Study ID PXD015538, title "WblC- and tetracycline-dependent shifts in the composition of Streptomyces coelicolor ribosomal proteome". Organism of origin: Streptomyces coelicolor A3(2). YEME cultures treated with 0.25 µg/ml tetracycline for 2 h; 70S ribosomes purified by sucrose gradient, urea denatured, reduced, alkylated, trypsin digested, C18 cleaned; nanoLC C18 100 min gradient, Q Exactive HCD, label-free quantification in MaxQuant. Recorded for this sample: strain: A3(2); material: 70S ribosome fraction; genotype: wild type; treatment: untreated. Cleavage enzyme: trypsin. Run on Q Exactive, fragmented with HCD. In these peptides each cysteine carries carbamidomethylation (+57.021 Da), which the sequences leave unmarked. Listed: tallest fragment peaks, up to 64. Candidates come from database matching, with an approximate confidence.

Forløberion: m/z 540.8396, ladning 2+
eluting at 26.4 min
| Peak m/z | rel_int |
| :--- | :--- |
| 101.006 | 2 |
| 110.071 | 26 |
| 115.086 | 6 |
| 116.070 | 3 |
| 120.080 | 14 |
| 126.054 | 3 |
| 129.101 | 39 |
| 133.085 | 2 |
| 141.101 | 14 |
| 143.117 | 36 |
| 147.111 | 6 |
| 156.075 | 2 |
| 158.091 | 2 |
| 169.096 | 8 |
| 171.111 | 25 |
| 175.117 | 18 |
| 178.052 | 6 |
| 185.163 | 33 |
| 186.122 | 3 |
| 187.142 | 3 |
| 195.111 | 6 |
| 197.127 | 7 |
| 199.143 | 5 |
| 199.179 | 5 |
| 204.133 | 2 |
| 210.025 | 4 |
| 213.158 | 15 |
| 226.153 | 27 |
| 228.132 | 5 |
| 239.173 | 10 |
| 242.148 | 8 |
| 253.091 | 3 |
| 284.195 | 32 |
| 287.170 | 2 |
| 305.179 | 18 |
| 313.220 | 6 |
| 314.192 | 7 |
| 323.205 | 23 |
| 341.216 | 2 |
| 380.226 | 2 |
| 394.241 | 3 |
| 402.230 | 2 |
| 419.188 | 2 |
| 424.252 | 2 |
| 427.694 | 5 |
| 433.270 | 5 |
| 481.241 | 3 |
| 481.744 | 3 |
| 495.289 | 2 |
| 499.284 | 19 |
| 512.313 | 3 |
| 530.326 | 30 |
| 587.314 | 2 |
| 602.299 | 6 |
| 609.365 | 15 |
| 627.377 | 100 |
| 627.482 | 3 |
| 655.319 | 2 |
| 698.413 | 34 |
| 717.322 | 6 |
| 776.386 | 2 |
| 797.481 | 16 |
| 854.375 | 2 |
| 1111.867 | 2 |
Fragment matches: 147.111 = y1; 204.133 = y2; 305.179 = y3; 433.270 = y4; 530.326 = y5; 627.377 = y6; 314.192 = y6++; 698.413 = y7; 797.481 = y8; 171.111 = b2; 284.195 = b3; 129.101 = y1-H2O; 186.122 = y2-H2O; 287.170 = y3-H2O; 512.313 = y5-H2O; 609.365 = y6-H2O; 143.117 = a2; 141.101 = AP-CO internal; 169.096 = AP internal; 185.163 = IV-CO internal; 195.111 = PP internal; 213.158 = IV internal; 226.153 = PK internal; 323.205 = PPK internal; 394.241 = APPK internal; 424.252 = PPKT internal
First choice: GLIVAPPKTGK
Assignment confidence: 0.99
Molecular formula: C50H89N13O13 | Calculated monoisotopic mass: 1079.6703 Da | Precursor error: -5.2 ppm | Bonds covered: 9 of 10 | From protein: Transcription termination factor Rho (rho, Q9FC33) | Protein positions: 166-176 | Organism: Streptomyces coelicolor | Observed mass: 1079.665 Da